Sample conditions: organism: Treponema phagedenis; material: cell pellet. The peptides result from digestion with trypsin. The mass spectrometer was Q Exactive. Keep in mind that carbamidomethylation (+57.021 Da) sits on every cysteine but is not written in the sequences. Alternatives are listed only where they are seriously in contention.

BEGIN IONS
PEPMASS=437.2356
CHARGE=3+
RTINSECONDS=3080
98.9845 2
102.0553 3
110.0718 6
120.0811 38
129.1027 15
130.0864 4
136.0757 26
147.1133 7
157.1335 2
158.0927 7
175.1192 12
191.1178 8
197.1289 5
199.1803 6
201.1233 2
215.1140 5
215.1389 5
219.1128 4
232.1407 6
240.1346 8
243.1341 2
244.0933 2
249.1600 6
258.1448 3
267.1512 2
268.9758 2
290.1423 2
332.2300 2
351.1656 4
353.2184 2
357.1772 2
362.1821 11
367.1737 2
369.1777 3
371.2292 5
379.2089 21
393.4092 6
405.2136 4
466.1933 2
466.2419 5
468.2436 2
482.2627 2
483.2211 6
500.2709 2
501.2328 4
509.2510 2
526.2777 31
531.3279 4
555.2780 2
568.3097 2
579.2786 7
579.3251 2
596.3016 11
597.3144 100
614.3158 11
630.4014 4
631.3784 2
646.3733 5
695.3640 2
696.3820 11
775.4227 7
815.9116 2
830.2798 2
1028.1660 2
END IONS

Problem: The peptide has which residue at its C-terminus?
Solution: R (arginine).

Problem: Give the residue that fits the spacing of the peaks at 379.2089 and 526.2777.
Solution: With a residue mass of 147.0684, phenylalanine (F) matches the gap of 147.0688.

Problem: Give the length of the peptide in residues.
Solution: The peptide has 11 residues.

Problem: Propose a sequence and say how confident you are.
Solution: EKENLVAFFGR
Confidence: 99%

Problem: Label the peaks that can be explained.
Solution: 102.0553 [a1], 120.0811 [imm(F)], 158.0927 [y1-NH3], 175.1192 [y1], 191.1178 [internal-AF-CO], 215.1140 [y2-NH3], 219.1128 [internal-AF], 232.1407 [y2], 240.1346 [b2-H2O], 244.0933 [internal-EN], 258.1448 [b2], 357.1772 [internal-ENL], 362.1821 [y3-NH3], 369.1777 [b3-H2O], 379.2089 [y3], 483.2211 [b4-H2O], 501.2328 [b4], 509.2510 [y4-NH3], 526.2777 [y4], 596.3016 [b5-H2O], 597.3144 [y5], 614.3158 [b5], 696.3820 [y6]

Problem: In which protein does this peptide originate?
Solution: Uncharacterized protein (FUT82_15990, A0AAE6IWL3, Treponema phagedenis), residues 260 to 270.

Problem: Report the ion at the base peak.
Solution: Ion y5 is the peak at m/z 597.3144: the last 5 residues (AFFGR), charge 1+.

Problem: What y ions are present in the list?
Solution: y1, y2, y3, y4, y5 and y6.